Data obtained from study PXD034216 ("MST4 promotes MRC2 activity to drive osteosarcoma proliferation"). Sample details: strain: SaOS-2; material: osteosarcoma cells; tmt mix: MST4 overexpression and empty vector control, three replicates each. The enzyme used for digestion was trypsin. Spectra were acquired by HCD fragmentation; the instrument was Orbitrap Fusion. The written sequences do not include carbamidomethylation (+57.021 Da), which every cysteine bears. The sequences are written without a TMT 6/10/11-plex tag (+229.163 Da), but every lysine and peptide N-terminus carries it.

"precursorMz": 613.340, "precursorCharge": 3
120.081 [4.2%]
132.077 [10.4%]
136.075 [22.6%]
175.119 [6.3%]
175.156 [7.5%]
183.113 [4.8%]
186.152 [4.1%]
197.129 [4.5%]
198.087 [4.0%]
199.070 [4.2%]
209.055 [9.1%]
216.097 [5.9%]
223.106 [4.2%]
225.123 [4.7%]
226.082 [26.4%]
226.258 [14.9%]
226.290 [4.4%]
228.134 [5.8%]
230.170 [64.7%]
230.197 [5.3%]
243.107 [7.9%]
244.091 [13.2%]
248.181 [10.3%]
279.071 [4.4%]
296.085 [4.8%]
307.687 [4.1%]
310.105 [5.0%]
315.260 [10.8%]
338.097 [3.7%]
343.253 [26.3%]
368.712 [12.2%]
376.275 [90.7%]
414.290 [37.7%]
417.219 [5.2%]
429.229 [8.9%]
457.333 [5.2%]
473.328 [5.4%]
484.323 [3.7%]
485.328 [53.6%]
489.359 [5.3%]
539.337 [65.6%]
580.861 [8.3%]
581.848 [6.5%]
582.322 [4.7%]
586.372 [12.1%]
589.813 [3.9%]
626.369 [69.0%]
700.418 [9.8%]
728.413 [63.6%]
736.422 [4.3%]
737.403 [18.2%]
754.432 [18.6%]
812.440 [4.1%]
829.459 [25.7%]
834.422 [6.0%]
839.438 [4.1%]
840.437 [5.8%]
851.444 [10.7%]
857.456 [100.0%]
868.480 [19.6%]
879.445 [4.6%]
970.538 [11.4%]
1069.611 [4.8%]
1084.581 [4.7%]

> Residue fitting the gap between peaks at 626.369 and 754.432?
For a gap of 128.063, the match is glutamine (Q), with residue mass 128.059.

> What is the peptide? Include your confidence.
IAAENELNQSYK, confident, 99%

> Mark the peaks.
136.075: imm. Y; 198.087: QS-H2O internal; 216.097: QS internal; 226.082: EN-H2O internal; 228.134: LN internal; 230.170: intact tag; 243.107: NQ internal; 244.091: EN internal; 315.260: a1; 343.253: b1; 368.712: y4-H2O^2; 376.275: y1; 414.290: b2; 457.333: a3; 485.328: b3; 539.337: y2; 626.369: y3; 700.418: a5; 728.413: b5; 736.422: y4-H2O; 737.403: y4-NH3; 754.432: y4; 829.459: a6; 839.438: b6-H2O; 851.444: y5-NH3; 857.456: b6; 970.538: b7; 1084.581: b8

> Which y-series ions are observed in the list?
y1, y2, y3 and y4.

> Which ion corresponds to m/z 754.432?
m/z 754.432 is identified as y4, representing the last 4 residues (QSYK), charge 1+.

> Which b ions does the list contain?
b1, b2, b3, b5, b6, b7 and b8.

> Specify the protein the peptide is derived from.
Importin-8 (IPO8, O15397), residues 20 to 31.